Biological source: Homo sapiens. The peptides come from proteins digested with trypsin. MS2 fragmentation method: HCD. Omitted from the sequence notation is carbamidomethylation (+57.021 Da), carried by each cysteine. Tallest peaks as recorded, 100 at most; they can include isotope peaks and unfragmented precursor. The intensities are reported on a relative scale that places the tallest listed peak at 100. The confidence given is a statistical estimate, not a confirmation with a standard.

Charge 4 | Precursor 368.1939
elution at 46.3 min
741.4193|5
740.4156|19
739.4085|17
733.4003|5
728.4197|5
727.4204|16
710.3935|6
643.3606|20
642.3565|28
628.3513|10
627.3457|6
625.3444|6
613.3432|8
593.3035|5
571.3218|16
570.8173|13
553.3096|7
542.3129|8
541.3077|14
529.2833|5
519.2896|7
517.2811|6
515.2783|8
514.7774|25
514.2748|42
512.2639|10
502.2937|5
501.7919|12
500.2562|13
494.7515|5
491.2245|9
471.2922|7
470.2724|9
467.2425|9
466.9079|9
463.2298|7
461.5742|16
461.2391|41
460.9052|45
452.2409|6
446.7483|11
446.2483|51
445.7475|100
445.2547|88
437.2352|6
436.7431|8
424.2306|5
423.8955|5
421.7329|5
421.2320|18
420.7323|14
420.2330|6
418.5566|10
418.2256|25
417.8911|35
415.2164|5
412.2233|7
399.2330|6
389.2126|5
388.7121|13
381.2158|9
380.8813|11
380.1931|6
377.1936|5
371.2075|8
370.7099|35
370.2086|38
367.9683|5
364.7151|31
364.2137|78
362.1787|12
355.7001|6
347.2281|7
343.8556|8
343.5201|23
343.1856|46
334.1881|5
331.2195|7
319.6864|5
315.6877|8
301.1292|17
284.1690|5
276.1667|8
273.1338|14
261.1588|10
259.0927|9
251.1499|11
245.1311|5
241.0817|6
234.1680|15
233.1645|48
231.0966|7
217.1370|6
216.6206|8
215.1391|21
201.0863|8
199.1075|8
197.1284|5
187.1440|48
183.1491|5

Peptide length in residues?
Peptide length = 12 residues.

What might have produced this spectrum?
AEELHYPLGERR
Conf.: secure
Not ruled out: none

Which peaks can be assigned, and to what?
445.7475	y7^2
364.2137	y6^2
446.2483	y7^2 13C
343.1856	y8^3
514.2748	y8^2
364.7151	y6^2 13C
514.7774	y8^2 13C
343.5201	y8^3 13C
571.3218	y9^2 13C
727.4204	y6
570.8173	y9^2
500.2562	y4-NH3
380.8813	y9^3
446.7483	y7^2 13C2
381.2158	y9^3 13C
467.2425	y11^3 13C
466.9079	y11^3
343.8556	y8^3 13C2
201.0863	b2
515.2783	y8^2 13C2
613.3432	y5-NH3
436.7431	y7-H2O^2
315.6877	y5^2
331.2195	y2
553.3096	int. PLGER
710.3935	y6-NH3
380.1931	int. ELH
437.2352	y7-NH3^2
517.2811	y4
355.7001	y6-NH3^2
728.4197	y6 13C
424.2306	y10^3 13C
423.8955	y10^3
Probable second peptide in the scan: FITPTGHSLK [z=3] - b2 261.1588, y3 347.2281, y5 541.3077, y6 642.3565, y7 739.4085